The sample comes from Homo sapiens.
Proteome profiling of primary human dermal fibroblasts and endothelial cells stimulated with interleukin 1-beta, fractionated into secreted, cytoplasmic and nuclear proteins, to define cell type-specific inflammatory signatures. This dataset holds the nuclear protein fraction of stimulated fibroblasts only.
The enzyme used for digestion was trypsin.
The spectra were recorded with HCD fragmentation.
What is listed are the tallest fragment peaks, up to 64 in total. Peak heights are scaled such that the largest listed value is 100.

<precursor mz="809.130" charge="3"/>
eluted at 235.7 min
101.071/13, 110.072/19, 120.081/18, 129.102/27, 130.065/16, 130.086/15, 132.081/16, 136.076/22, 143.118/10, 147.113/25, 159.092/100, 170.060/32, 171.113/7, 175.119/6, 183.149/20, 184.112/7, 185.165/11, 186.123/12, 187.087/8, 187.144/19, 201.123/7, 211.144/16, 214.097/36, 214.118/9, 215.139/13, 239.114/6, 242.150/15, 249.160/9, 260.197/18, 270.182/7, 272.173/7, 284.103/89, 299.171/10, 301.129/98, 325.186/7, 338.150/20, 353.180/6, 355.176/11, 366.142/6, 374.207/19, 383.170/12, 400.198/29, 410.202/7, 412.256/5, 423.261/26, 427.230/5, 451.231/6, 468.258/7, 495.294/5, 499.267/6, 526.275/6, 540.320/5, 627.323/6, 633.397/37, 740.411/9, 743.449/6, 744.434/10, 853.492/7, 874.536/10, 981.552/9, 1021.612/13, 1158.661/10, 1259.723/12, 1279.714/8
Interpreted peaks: 147.113 y1 | 260.197 y2 | 423.261 y3 | 633.397 y5 | 874.536 y7 | 1021.612 y8 | 1158.661 y9 | 1259.723 y10 | 743.449 y12^2 | 301.129 b2 | 400.198 b3 | 129.102 y1-H2O | 130.086 y1-NH3 | 744.434 y6-NH3 | 284.103 b2-NH3 | 383.170 b3-NH3 | 143.118 LG-CO internal | 171.113 LG internal | 183.149 PI-CO internal | 186.123 NV-CO internal | 187.144 LT-CO internal | 211.144 PI internal | 214.118 NV internal | 215.139 LT internal | 239.114 TH internal | 242.150 LQ internal | 270.182 VLG internal | 299.171 GLQ internal | 374.207 PIY internal | 412.256 LGLQ internal | 499.267 LTHF internal | 526.275 HFLQ internal | 101.071 imm Q | 110.072 imm H | 120.081 imm F | 136.076 imm Y | 159.092 imm W
Top candidate: WNVLGLQGALLTHFLQPIYLK at M+1 (moderate) or WNVLGLQ(deam)GALLTHFLQPIYLK (very weak)
Source protein: Double-stranded RNA-specific adenosine deaminase (ADAR, P55265)
Location: 1043-1063
Observed mass: 2424.368 Da (M+1 peak)